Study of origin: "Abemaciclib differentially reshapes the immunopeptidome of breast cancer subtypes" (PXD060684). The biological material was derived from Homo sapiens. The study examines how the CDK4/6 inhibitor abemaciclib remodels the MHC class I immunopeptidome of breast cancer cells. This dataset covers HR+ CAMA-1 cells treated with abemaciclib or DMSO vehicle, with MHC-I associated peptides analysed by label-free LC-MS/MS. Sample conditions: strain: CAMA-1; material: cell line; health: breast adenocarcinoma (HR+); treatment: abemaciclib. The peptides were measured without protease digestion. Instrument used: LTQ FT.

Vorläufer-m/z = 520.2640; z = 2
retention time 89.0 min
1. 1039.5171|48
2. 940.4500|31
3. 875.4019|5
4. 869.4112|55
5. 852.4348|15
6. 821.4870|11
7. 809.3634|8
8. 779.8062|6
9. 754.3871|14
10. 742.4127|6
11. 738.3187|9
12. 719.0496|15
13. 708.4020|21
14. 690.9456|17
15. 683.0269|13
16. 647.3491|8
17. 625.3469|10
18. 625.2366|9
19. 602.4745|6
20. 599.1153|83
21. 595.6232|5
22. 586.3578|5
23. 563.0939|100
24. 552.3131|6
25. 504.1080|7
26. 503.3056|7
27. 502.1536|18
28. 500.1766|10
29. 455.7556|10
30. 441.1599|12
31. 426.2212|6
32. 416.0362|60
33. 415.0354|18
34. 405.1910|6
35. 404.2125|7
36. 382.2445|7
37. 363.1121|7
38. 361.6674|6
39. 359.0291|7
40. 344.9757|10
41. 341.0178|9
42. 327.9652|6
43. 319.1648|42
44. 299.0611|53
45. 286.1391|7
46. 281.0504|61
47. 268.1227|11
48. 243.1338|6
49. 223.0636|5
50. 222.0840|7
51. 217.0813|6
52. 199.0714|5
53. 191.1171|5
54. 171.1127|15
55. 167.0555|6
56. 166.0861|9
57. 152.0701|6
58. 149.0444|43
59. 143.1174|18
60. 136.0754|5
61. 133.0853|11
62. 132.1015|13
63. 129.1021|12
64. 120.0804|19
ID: VADEGWHIL 0.99
Formula: C48H70N12O14
Precursor mass error: +0.0 ppm
Matched intensity: 20%
Backbone bonds with an ion: 6 of 8
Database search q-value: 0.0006
Source protein: Ectonucleotide pyrophosphatase/phosphodiesterase family member 5 (ENPP5, Q9UJA9)
Precursor neutral mass: 1038.513 Da
Peaks accounted for: 132.1015 y1+ | 143.1174 a2+ | 171.1127 b2+ | 286.1391 b3+ | 382.2445 y3+ | 625.3469 y5+ | 754.3871 y6+ | 869.4112 y7+ | 940.4500 y8+ | 1039.5171 prec+